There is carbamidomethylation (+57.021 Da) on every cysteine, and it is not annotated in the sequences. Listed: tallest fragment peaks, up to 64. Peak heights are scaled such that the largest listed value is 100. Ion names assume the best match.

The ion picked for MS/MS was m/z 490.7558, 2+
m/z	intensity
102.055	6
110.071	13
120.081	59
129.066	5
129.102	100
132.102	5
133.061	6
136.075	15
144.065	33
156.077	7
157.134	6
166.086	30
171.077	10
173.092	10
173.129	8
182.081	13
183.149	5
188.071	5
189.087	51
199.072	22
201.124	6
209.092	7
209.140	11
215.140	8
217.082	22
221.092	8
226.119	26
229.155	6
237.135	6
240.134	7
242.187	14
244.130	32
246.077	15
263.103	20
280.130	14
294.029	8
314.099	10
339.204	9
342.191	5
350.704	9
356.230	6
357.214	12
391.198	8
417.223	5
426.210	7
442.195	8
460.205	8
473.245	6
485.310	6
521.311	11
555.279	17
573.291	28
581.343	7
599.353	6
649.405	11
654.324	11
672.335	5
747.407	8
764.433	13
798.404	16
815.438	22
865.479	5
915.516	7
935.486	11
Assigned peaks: {"y1": 166.086, "y2": 280.130, "y4": 521.311, "y5": 649.405, "y6": 764.433, "y7": 865.479, "b2": 217.082, "b4": 460.205, "b5": 573.291, "y2-NH3": 263.103, "y3-NH3": 391.198, "y6-NH3": 747.407, "b2-H2O": 199.072, "b3-H2O": 314.099, "b4-H2O": 442.195, "b5-H2O": 555.279, "b6-H2O++": 342.191, "b7-NH3": 798.404, "a2": 189.087, "int KI": 242.187, "int DK": 244.130, "int IKN": 356.230, "int DKI": 357.214, "int DKIK": 485.310, "immonium F": 120.081}
Peptide call: DTDKIKNF
Conf.: confident
Calculated mass: 979.4975 Da
Intensity explained: 49%
Bond coverage: 7 of 7
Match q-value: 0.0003
Protein: Protein disulfide-isomerase (pdi-3, G5ED07)
Location: 220-227
Neutral mass: 979.497 Da
Stretches of unproven order: none

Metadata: Source species: Caenorhabditis elegans. Sample conditions: strain: syp-4::ha(ie29); gfp::cosa-1(meIs8); genotype: HA-tagged SYP-4, GFP-tagged COSA-1; material: meiotic nuclei from germline; time: young adult (48 hours after L1); medium: peptone-enriched nematode growth medium with E. coli OP50; treatment: bait: anti-HA antibody (SYP-4::HA); extract: anti-HA immunoprecipitation, in-gel digestion. For digestion, chymotrypsin was used.